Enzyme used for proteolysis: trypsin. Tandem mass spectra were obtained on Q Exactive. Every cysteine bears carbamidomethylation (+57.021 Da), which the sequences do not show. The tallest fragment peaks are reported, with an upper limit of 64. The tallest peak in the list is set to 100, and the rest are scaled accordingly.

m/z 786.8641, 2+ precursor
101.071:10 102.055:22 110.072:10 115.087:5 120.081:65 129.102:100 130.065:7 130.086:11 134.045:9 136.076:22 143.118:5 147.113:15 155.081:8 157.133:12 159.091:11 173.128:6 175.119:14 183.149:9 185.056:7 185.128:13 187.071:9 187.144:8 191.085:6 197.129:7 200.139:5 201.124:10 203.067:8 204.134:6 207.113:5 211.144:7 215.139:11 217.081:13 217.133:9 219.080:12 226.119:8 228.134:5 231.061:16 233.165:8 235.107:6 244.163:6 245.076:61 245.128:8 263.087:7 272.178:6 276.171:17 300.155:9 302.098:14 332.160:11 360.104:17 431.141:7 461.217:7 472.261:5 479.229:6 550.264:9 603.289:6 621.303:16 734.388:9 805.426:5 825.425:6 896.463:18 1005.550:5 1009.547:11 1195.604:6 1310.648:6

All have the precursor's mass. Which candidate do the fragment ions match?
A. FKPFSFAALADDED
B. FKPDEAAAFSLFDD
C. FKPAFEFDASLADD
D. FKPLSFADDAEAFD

A, namely FKPFSFAALADDED.

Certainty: very high, 99%
Annotated peaks:
102.055  E immonium
120.081  F immonium
134.045  y1
245.076  y2-H2O
263.087  y2
276.171  b2
300.155  internal-LAD
302.098  internal-ADD
332.160  internal-PFS
360.104  y3-H2O
431.141  internal-ADDE
479.229  internal-PFSF
550.264  internal-PFSFA
621.303  internal-PFSFAA
825.425  b7
896.463  b8
1009.547  b9
1195.604  b11
1310.648  b12